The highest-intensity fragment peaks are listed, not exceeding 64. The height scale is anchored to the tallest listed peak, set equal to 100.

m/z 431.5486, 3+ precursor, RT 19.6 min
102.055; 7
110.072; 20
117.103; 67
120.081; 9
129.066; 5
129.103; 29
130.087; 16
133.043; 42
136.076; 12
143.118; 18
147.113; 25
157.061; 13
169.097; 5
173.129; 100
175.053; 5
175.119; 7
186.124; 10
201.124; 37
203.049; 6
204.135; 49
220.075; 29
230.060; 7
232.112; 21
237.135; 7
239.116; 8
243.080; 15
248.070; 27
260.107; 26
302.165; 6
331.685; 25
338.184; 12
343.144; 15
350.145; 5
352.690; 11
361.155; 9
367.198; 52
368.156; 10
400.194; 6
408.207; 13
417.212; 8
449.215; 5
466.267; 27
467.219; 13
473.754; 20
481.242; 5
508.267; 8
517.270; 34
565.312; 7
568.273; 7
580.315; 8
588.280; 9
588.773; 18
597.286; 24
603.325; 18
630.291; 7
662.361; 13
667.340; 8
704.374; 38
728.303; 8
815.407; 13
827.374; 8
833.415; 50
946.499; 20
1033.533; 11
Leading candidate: VC[Carbamidomethyl]SLETHVYGK
Certainty: firm
PTMs: carbamidomethylation on C2
Formula: C56H89N15O18S
Calculated monoisotopic mass: 1291.6231 Da
Bond coverage: 10 of 10
Protein's organism: Photorhabdus laumondii
Fragment assignments:
102.055; 7 imm E
110.072; 20 imm H
117.103; 67 ?
120.081; 9 ?
129.066; 5 ?
129.103; 29 y1-H2O
130.087; 16 y1-NH3
133.043; 42 imm C(cam)
136.076; 12 imm Y
143.118; 18 ?
147.113; 25 y1
157.061; 13 ?
169.097; 5 ?
173.129; 100 internal SL-CO
175.053; 5 ?
175.119; 7 ?
186.124; 10 y2-H2O
201.124; 37 internal SL
203.049; 6 ?
204.135; 49 y2
220.075; 29 internal C[Carbamidomethyl]S-CO
230.060; 7 internal C[Carbamidomethyl]S-H2O
232.112; 21 a2
237.135; 7 internal HV
239.116; 8 internal TH
243.080; 15 ?
248.070; 27 internal C[Carbamidomethyl]S
260.107; 26 b2
302.165; 6 y5^2
331.685; 25 ?
338.184; 12 internal THV
343.144; 15 internal C[Carbamidomethyl]SL-H2O
350.145; 5 internal ETH-H2O
352.690; 11 y6^2
361.155; 9 internal C[Carbamidomethyl]SL
367.198; 52 y3
368.156; 10 internal ETH
400.194; 6 internal HVY
408.207; 13 y7-H2O^2
417.212; 8 y7^2
449.215; 5 ?
466.267; 27 y4
467.219; 13 internal ETHV
473.754; 20 y8^2
481.242; 5 internal LETH
508.267; 8 y9-H2O^2
517.270; 34 y9^2
565.312; 7 ?
568.273; 7 ?
580.315; 8 ?
588.280; 9 y10-H2O^2
588.773; 18 y10-NH3^2
597.286; 24 y10^2
603.325; 18 y5
630.291; 7 ?
662.361; 13 ?
667.340; 8 ?
704.374; 38 y6
728.303; 8 ?
815.407; 13 y7-H2O
827.374; 8 b7
833.415; 50 y7
946.499; 20 y8
1033.533; 11 y9

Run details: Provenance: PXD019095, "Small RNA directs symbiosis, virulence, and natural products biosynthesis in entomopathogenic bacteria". The sample material stems from Photorhabdus laumondii. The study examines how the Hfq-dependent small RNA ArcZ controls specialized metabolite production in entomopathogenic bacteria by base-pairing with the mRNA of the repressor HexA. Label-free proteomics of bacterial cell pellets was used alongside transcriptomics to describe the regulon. Enzyme: trypsin. For these measurements the instrument was Q Exactive.